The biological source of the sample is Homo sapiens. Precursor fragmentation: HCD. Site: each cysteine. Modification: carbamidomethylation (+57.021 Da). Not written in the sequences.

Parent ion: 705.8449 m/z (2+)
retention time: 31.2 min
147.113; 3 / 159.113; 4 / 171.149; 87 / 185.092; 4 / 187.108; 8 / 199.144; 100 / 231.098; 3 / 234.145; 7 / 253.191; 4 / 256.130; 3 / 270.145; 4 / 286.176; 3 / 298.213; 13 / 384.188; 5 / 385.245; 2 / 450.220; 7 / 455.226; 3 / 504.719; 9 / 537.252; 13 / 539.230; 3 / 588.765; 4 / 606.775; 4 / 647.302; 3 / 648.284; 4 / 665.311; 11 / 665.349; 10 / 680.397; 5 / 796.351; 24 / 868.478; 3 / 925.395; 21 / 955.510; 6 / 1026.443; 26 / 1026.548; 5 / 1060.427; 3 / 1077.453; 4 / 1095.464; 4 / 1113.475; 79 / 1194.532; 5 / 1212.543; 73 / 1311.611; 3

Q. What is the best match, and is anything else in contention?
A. VVVSTEMQSSESK (confidence 99%)

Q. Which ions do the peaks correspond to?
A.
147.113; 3 y1 / 159.113; 4 int. VS-CO / 171.149; 87 a2 / 185.092; 4 unassigned / 187.108; 8 int. VS / 199.144; 100 b2 / 231.098; 3 int. TE / 234.145; 7 y2 / 253.191; 4 unassigned / 256.130; 3 unassigned / 270.145; 4 unassigned / 286.176; 3 int. VVS / 298.213; 13 b3 / 384.188; 5 unassigned / 385.245; 2 b4 / 450.220; 7 y4 / 455.226; 3 unassigned / 504.719; 9 y9-H2O^2 / 537.252; 13 y5 / 539.230; 3 unassigned / 588.765; 4 unassigned / 606.775; 4 y11^2 / 647.302; 3 y6-H2O / 648.284; 4 y6-NH3 / 665.311; 11 y6 / 665.349; 10 unassigned / 680.397; 5 unassigned / 796.351; 24 y7 / 868.478; 3 unassigned / 925.395; 21 y8 / 955.510; 6 unassigned / 1026.443; 26 y9 / 1026.548; 5 unassigned / 1060.427; 3 unassigned / 1077.453; 4 unassigned / 1095.464; 4 y10-H2O / 1113.475; 79 y10 / 1194.532; 5 y11-H2O / 1212.543; 73 y11 / 1311.611; 3 y12

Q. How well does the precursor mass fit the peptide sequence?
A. That is an error of +3.1 ppm, since the calculated m/z is 705.8427.

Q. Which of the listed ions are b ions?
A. b2, b3 and b4.

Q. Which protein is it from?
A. Bifunctional purine biosynthesis protein ATIC (ATIC, P31939), residues 152 to 164.